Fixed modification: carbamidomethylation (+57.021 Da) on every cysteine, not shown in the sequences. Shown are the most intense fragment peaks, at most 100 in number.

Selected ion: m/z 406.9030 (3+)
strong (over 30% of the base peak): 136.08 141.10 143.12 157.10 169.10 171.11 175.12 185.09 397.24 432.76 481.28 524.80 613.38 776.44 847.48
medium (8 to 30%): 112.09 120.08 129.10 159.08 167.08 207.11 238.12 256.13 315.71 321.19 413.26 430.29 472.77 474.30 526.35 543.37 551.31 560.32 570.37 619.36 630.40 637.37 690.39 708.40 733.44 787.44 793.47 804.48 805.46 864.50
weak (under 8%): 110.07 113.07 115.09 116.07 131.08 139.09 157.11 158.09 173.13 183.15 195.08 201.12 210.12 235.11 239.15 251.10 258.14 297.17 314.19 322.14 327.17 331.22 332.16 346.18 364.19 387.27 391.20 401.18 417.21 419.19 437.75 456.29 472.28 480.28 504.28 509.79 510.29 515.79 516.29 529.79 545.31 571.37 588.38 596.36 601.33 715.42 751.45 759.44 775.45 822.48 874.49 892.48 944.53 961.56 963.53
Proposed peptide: VASPAYSLVRR
Probability: 99%
Modified residues: none | Elemental formula: C54H91N17O15 | Monoisotopic mass: 1217.6881 Da | Error: -0.7 ppm | Explained intensity: 81% | Observed mass: 1217.687 Da | Order taken from the database: none
Fragment annotation:
- 112.09: imm R-NH3
- 131.08: int(AS-CO)
- 136.08: imm Y
- 141.10: int(PA-CO)
- 143.12: a(2)
- 157.10: int(SP-CO)
- 157.11: y(1)-H2O
- 158.09: y(1)-NH3
- 159.08: int(AS)
- 167.08: int(SP-H2O)
- 169.10: int(PA)
- 171.11: b(2)
- 173.13: int(SL-CO)
- 175.12: y(1)
- 185.09: int(SP)
- 201.12: int(SL)
- 207.11: int(AY-CO)
- 235.11: int(AY)
- 238.12: int(ASP-H2O)
- 251.10: int(YS)
- 256.13: int(ASP)
- 258.14: b(3)
- 314.19: y(2)-NH3
- 315.71: y(5)^2
- 321.19: y(8)^3
- 322.14: int(AYS)
- 327.17: int(ASPA)
- 331.22: y(2)
- 332.16: int(PAY)
- 346.18: int(YSL-H2O)
- 364.19: int(YSL)
- 397.24: y(6)^2
- 413.26: y(3)-NH3
- 419.19: int(SPAY)
- 430.29: y(3)
- 432.76: y(7)^2
- 456.29: int(SLVR)
- 472.28: y(8)-H2O^2
- 472.77: y(8)-NH3^2
- 481.28: y(8)^2
- 515.79: y(9)-H2O^2
- 516.29: y(9)-NH3^2
- 524.80: y(9)^2
- 526.35: y(4)-NH3
- 543.37: y(4)
- 551.31: y(10)-H2O^2
- 560.32: y(10)^2
- 613.38: y(5)-NH3
- 630.40: y(5)
- 775.45: y(6)-H2O
- 776.44: y(6)-NH3
- 793.47: y(6)
- 847.48: y(7)-NH3
- 864.50: y(7)
- 944.53: y(8)-NH3
- 961.56: y(8)

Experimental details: Conditions of this sample: run type: standard. The peptide ions were fragmented by HCD. Sample: chemically synthesised peptides.